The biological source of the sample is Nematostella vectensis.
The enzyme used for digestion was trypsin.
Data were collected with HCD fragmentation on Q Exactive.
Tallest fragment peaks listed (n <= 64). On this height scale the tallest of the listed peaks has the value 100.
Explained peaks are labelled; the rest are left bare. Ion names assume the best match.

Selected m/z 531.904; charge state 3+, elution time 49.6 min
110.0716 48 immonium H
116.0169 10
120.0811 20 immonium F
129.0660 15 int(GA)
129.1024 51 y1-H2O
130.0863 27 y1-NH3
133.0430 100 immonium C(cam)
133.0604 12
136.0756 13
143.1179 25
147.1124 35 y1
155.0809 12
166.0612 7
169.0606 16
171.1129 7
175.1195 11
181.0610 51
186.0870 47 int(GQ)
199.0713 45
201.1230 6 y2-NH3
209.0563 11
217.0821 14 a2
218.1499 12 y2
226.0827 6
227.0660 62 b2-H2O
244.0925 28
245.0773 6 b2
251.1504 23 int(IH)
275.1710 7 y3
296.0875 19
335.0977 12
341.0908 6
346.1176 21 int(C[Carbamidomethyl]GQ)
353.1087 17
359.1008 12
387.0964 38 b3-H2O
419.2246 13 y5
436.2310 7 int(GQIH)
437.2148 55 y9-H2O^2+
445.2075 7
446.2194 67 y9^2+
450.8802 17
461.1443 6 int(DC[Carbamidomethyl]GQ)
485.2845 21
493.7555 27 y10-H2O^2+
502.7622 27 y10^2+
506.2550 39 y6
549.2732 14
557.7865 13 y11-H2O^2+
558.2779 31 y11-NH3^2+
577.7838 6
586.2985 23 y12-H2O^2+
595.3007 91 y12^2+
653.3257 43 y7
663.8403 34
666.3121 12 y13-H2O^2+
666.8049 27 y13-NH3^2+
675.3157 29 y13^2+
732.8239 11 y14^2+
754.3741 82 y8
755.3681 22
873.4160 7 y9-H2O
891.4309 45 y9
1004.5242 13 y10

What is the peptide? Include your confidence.
EDC[Carbamidomethyl]GQIHTFSGSGAK - very strong, 99%